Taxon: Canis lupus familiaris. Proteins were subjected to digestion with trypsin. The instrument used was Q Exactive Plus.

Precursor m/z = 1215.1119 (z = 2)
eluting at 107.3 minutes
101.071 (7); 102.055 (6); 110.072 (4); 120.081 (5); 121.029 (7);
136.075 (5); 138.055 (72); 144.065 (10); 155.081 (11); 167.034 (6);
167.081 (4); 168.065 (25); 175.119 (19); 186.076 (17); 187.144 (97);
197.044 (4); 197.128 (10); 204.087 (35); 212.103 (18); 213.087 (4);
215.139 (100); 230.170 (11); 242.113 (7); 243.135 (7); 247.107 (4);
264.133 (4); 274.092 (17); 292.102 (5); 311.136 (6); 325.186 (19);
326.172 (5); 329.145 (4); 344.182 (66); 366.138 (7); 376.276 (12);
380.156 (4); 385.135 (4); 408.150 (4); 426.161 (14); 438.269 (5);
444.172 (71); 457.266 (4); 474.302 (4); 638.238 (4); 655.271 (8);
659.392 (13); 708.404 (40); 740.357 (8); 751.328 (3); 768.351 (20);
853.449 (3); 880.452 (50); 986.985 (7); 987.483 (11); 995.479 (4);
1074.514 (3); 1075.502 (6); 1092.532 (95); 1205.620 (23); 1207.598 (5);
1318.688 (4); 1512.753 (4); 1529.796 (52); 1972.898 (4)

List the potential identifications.
TLEIPGSSDPNIIPDGDFSSLVR
Estimated confidence: very high
Not ruled out: n/a

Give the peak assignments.
102.06 = imm. E, 120.08 = imm. F, 155.08 = int(PG), 175.12 = y(1), 187.14 = a(2), 197.13 = b(2)-H2O, 212.10 = int(PN), 213.09 = int(DP), 215.14 = b(2), 242.11 = int(PGS), 243.14 = int(LE), 325.19 = int(PNI), 326.17 = b(3)-H2O, 329.15 = int(PGSS), 344.18 = b(3), 385.14 = int(PDGD), 438.27 = int(PNII), 444.17 = int(PGSSD), 457.27 = b(4), 474.30 = y(4), 708.40 = y(6), 880.45 = y(8), 986.99 = y(19)++, 987.48 = y(19)++ M+1, 995.48 = y(9), 1074.51 = y(10)-H2O, 1075.50 = y(10)-NH3, 1092.53 = y(10), 1205.62 = y(11), 1529.80 = y(14)

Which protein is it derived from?
C4a anaphylatoxin (LOC481722, A0A8P0PB17), residues 1111 to 1133; number of other genes with the same peptide: 1.

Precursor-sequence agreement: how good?
The expected m/z is 1215.1134, making the error -1.2 ppm.